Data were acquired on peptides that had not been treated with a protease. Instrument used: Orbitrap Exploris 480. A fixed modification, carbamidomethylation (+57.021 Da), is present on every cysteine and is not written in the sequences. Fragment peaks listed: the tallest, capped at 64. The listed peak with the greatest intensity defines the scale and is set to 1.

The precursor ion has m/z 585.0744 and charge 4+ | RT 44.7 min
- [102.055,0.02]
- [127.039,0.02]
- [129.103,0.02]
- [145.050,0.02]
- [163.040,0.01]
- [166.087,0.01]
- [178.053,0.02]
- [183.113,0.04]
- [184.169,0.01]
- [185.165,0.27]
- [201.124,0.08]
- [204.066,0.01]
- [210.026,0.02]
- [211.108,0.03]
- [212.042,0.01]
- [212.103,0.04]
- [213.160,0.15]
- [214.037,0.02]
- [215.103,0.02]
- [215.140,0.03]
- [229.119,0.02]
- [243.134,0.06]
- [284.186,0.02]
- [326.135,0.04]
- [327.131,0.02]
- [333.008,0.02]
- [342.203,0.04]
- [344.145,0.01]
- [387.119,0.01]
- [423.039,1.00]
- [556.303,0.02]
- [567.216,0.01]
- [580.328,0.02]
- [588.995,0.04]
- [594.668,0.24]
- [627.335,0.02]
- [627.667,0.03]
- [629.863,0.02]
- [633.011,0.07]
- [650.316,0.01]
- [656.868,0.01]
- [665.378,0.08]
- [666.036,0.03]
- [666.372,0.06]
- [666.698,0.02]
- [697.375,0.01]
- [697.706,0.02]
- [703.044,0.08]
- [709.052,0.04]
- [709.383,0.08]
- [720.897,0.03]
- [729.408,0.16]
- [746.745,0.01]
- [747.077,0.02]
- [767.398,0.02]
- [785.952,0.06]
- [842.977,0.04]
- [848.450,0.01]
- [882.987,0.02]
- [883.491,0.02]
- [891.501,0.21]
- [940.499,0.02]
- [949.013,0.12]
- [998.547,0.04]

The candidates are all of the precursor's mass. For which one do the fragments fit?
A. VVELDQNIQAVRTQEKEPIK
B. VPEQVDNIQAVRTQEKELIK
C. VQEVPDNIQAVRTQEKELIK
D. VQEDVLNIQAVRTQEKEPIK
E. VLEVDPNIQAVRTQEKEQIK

E fits best.

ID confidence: 99%
Ion assignments:
- immonium E, 102.055
- y1-H2O, 129.103
- a2, 185.165
- internal-EV-CO, 201.124
- internal-EV-H2O, 211.108
- internal-PN, 212.103
- b2, 213.160
- internal-VD, 215.103
- internal-LE-CO, 215.140
- internal-EV, 229.119
- internal-LE, 243.134
- internal-EVD-H2O, 326.135
- internal-DPN, 327.131
- b3, 342.203
- internal-EVD, 344.145
- b5, 556.303
- y9++, 580.328
- y15+++, 594.668
- y10++, 629.863
- y16+++, 633.011
- y11-NH3++, 656.868
- y11++, 665.378
- y17+++, 666.036
- y17+++ iso1, 666.372
- y18+++, 709.052
- y18+++ iso1, 709.383
- y12-NH3++, 720.897
- y12++, 729.408
- y19+++, 746.745
- y19+++ iso1, 747.077
- b7, 767.398
- y13++, 785.952
- y14++, 842.977
- y15-NH3++, 882.987
- y15-NH3++ iso1, 883.491
- y15++, 891.501
- y16-NH3++, 940.499
- y16++, 949.013
- y17++, 998.547